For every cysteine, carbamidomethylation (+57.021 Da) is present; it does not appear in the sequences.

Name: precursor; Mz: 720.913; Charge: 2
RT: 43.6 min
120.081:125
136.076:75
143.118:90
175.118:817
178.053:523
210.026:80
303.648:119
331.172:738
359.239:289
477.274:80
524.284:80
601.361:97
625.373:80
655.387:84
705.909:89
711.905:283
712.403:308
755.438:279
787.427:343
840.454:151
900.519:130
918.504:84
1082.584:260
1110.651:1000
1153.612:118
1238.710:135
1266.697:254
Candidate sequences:
1) SSRPLIGEIEALR: 99%
Mods: none; Elemental formula: C62H109N19O20; Calculated mass: 1439.8096 Da; Cleavages seen: 8 of 12; Residues the ladder does not order: S1-R3, P4-L5, G7-E8
Marked peaks: 175.12 is y(1) | 359.24 is y(3) | 601.36 is y(5) | 787.43 is y(7) | 900.52 is y(8) | 1110.65 is y(10) | 331.17 is b(3) | 840.45 is b(8) | 477.27 is b(9)^2 | 1082.58 is b(10) | 1153.61 is b(11) | 1266.70 is b(12) | 625.37 is y(11)-NH3^2 | 524.28 is b(5)-NH3 | 1238.71 is a(12) | 711.91 is parent-H2O^2 | 712.40 is parent-NH3^2

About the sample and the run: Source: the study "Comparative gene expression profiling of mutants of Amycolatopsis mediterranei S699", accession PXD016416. Sample organism: Amycolatopsis mediterranei S699. Sample details: material: cells. Enzyme: trypsin. For these measurements the instrument was Q Exactive.